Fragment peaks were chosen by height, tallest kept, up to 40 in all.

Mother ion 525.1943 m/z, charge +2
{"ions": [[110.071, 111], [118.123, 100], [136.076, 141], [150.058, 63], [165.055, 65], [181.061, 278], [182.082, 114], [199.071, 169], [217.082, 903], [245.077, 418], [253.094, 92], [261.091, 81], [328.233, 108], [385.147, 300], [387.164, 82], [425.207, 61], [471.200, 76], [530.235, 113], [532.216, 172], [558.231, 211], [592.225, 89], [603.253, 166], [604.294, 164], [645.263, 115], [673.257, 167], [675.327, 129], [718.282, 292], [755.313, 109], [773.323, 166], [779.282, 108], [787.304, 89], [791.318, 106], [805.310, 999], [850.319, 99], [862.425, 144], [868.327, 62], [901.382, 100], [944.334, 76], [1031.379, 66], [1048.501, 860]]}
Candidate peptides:
* DESDAFHDN (very strong, 99%)
Elemental formula: C42H56N12O20 | Precursor error: +0.6 ppm | Bond coverage: 5 of 8 | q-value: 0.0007 | Protein match: Serglycin (SRGN, P10124) | Position in protein: 124-132 | Organism: Homo sapiens | Precursor neutral mass: 1048.374 Da
Fragment matches: y3 385.147; y4 532.216; y5 603.253; y6 718.282; y7 805.310; b2 245.077; y7-18 787.304; a2 217.082; HD internal 253.094; DAFH internal 471.200; imm. H 110.071

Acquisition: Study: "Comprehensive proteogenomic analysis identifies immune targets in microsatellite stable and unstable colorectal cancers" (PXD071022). The biological source of the sample is Homo sapiens. Recorded for this sample: material: primary tumor tissue (large intestine); clinical group: colorectal adenocarcinoma; extract: HLA class I peptides (W6/32 immunoprecipitation). No protease step here; the peptides were measured undigested. MS/MS acquired on Orbitrap Ascend.